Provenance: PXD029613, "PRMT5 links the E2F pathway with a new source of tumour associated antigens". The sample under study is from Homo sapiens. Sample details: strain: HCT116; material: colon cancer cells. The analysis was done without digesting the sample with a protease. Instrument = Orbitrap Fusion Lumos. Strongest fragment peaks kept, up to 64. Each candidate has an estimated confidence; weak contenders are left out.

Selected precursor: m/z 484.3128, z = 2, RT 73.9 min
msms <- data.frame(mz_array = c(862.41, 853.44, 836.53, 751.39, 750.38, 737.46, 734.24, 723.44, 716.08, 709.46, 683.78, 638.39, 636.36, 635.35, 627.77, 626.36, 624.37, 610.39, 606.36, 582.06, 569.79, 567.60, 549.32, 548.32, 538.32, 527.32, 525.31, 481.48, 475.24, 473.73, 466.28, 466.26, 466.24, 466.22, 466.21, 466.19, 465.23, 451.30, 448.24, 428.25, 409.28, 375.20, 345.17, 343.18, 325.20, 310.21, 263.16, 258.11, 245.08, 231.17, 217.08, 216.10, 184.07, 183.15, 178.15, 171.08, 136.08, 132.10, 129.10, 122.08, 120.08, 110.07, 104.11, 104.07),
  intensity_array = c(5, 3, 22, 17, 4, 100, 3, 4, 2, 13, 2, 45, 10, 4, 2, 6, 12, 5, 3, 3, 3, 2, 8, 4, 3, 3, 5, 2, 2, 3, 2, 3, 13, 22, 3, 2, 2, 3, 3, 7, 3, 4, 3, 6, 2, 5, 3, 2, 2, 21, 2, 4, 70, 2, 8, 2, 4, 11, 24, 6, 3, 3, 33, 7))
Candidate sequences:
1. DLKAPVIVI (45%)
2. KADIPLVVL (40%)
Different peptides fit this precursor.
Peak assignments (top candidate): 132.10 = y1; 231.17 = y2; 428.25 = b4; 525.31 = b5; 263.16 = b5++; 624.37 = b6; 737.46 = b7; 836.53 = b8; 606.36 = b6-H2O; 709.46 = a7; 310.21 = PVI internal; 409.28 = PVIV internal